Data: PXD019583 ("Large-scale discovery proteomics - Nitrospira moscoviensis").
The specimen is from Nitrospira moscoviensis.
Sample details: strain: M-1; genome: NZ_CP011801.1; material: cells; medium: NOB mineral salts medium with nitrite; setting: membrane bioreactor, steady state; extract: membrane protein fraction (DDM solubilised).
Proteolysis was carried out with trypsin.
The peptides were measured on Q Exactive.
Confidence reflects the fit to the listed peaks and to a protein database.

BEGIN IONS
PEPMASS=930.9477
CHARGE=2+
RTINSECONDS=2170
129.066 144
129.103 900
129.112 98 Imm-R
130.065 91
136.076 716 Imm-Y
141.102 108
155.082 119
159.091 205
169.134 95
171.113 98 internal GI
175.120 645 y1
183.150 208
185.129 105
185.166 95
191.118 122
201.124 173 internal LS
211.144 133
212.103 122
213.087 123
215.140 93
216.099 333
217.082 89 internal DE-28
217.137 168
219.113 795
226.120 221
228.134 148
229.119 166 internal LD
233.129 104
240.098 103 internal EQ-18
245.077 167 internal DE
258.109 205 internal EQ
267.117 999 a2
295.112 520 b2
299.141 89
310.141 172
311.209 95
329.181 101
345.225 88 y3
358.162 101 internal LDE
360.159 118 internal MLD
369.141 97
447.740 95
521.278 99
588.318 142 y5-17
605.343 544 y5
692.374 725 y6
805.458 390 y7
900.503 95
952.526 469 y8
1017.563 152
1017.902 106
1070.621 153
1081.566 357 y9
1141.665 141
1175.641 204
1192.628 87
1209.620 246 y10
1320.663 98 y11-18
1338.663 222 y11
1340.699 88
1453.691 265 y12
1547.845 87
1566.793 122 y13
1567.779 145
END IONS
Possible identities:
1. YMLDEQEFLSPYGIR	confident
Modified residues: none; Chemical formula: C85H125N19O26S; Precursor mass error: +2.4 ppm; Bonds covered: 11 of 14; From protein: Mannosylglycerate hydrolase MGH1-like glycoside hydrolase domain-containing protein (NITMOv2_0996, A0A0K2G902); Position in protein: 720-734; Species: Nitrospira moscoviensis; Measured neutral mass: 1859.881 Da